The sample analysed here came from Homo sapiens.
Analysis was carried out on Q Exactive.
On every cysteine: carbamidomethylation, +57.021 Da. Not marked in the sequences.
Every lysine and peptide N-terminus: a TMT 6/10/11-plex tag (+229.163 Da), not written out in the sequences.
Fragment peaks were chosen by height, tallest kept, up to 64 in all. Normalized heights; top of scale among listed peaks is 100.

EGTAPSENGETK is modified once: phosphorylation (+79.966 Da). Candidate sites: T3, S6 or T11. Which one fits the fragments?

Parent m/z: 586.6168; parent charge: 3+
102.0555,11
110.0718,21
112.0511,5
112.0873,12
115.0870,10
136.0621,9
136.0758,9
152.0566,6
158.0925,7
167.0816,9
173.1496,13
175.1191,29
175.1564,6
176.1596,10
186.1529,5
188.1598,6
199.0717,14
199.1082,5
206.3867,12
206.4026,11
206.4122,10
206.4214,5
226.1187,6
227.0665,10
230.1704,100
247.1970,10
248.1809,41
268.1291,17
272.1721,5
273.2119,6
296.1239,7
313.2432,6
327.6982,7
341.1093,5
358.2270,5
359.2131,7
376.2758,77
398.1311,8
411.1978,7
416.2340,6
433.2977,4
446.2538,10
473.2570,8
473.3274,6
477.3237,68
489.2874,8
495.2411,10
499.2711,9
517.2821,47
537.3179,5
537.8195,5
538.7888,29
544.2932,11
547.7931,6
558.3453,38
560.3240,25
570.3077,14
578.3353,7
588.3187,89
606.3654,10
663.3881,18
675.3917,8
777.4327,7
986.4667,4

Localized to S6: EGTAPS[Phospho]ENGETK. Ion evidence (b3 at 517.2821 and b4 at 588.3187) fits S6, not T3. A fit to y2 at 477.3237, y3 at 606.3654 and y4 at 663.3881 is obtained with S6 and not with T11.

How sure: 99%
Fragment assignments: 376.2758 is y1, 477.3237 is y2, 606.3654 is y3, 663.3881 is y4, 777.4327 is y5, 359.2131 is b1, 416.2340 is b2, 517.2821 is b3, 588.3187 is b4, 499.2711 is b3-H2O, 570.3077 is b4-H2O, 489.2874 is a3, 560.3240 is a4, 102.0555 is immonium E, 230.1704 is tag ion